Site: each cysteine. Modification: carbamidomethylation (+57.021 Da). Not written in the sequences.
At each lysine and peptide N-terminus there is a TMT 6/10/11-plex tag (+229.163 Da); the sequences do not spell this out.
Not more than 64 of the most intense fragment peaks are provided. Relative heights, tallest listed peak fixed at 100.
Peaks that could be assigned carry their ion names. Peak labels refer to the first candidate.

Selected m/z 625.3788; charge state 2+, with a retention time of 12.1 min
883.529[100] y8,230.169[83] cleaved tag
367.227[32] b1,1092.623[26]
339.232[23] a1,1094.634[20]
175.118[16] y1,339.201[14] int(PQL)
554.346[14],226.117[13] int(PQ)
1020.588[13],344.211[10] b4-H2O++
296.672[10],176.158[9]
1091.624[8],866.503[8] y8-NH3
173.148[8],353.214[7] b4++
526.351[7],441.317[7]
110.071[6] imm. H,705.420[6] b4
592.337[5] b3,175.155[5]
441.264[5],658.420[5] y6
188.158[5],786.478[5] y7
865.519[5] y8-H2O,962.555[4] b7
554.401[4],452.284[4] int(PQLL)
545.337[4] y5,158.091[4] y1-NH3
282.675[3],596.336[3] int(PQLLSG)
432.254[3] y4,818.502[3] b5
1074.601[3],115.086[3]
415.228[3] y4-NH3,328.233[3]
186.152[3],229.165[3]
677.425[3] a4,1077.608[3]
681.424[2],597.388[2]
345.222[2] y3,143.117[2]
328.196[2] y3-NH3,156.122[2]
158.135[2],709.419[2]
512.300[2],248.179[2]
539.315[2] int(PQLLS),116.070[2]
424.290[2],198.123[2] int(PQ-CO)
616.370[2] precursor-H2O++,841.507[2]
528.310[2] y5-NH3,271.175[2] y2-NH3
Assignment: HPQLLSGIR
Match confidence: 99%
Alternatives: none
Modifications: only the fixed ones
Formula: C53[13C]4H97N16[15N]O14
Theoretical neutral mass: 1248.7505 Da
Mass error: -6.0 ppm
Cleavages seen: 8 of 8
Order not shown by the fragments: none

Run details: Peptides were produced with trypsin as the protease. Acquired with HCD fragmentation.